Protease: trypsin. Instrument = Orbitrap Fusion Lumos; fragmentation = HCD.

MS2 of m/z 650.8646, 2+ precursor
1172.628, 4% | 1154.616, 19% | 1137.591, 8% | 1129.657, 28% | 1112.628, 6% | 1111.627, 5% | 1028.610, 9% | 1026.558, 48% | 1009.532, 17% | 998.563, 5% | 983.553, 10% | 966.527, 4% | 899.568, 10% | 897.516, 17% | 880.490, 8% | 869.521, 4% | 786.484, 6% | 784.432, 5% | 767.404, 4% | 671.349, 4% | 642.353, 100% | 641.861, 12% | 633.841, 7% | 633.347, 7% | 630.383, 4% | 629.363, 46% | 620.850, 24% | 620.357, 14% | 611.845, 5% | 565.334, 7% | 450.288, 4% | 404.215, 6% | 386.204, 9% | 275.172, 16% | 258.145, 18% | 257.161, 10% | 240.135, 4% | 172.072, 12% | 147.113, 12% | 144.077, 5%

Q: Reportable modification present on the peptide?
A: Yes. Reportable: carbamylation on the N-terminus.

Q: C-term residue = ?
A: It is lysine (K).

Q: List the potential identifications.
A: [Carbamyl]-QTELRLLEQK
ID confidence: probable, 85%
Close rivals: another sequence or form [unlikely, 15%]

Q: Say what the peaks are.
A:
a1: 144.077
y1: 147.113
b1: 172.072
y2-H2O: 257.161
y2-NH3: 258.145
y2: 275.172
y3-H2O: 386.204
y3: 404.215
y7²⁺: 450.288
y9²⁺: 565.334
y5: 630.383
precursor-H2O²⁺: 641.861
precursor-NH3²⁺: 642.353
b5: 671.349
b6-NH3: 767.404
b6: 784.432
y6: 786.484
a7: 869.521
b7-NH3: 880.490
b7: 897.516
y7: 899.568
a8: 998.563
b8-NH3: 1009.532
b8: 1026.558
y8: 1028.610
y9-NH3: 1112.628
y9: 1129.657
b9-NH3: 1137.591
b9: 1154.616